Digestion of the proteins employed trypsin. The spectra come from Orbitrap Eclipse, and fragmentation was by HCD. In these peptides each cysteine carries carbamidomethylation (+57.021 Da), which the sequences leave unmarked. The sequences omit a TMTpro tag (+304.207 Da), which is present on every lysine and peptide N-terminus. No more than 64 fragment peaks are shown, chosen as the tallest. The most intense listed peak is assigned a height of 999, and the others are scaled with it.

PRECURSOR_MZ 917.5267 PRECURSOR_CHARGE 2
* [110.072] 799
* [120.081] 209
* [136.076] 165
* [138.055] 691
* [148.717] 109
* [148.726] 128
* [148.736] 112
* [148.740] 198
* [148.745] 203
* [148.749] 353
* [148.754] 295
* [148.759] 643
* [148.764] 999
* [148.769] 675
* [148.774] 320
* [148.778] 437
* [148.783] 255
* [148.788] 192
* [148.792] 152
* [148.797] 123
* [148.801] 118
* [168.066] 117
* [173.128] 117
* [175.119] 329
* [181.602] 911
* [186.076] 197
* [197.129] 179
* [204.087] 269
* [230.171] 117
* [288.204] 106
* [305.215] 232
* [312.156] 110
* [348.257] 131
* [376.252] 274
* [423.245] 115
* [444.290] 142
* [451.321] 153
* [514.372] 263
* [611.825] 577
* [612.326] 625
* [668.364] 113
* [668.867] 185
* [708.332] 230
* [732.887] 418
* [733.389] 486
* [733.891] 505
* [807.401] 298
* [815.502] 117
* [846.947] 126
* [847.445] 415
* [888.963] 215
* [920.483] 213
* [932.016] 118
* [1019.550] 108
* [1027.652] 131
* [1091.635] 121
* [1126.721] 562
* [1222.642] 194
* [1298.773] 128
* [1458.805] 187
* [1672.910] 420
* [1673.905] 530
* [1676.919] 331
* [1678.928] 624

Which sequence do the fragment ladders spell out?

Precursor neutral mass is 1833.039 Da (m/z 917.5267, charge state 2+).

y ions, from the C-terminus, starting at water plus a proton (19.018):
y1 175.119: +156.101 = R
y2 288.204: +113.085 = L/I
y4 514.372: +226.168 = maybe L/I + L/I
y? 815.502: +301.130 = a gap of unknown composition
y? 1027.652: +212.150 = possibly L/I + V
y? 1126.721: +99.069 = V
y? 1298.773: +172.052 = possibly D + G
y? 1458.805: +160.032 = C(+57.02)
Mass difference, last y ion to MH+: 375.24 = A with the terminal +304.21

Reading the b ions from the N-terminus, with a proton (1.007) as the start:
b1 376.252: +375.245 = A with the terminal +304.21
b? 708.332: +332.080 = a gap of unknown composition
b? 807.401: +99.069 = V
b? 920.483: +113.082 = L/I
b? 1019.550: +99.067 = V

That gives AC{172.052}VLV{301.130}{226.168}LR; these steps do not settle the rest. Leu and Ile weigh the same, so both are written L.

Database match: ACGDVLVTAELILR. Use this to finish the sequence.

Gap 172.052 -> GD (172.048)
Gap 301.130 -> TAE (301.127)
Gap 226.168 -> LI (226.168)
Calculated mass 1833.035 Da; observed 1833.039 Da.

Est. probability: 99%
Interpreted peaks: y1 = 175.12, y2 = 288.20, y4 = 514.37, y7 = 815.50, y9 = 1027.65, y10 = 1126.72, y12 = 1298.77, y13 = 1458.81, b1 = 376.25, b4 = 708.33, b5 = 807.40, b6 = 920.48, b7 = 1019.55, a1 = 348.26, tag ion = 305.22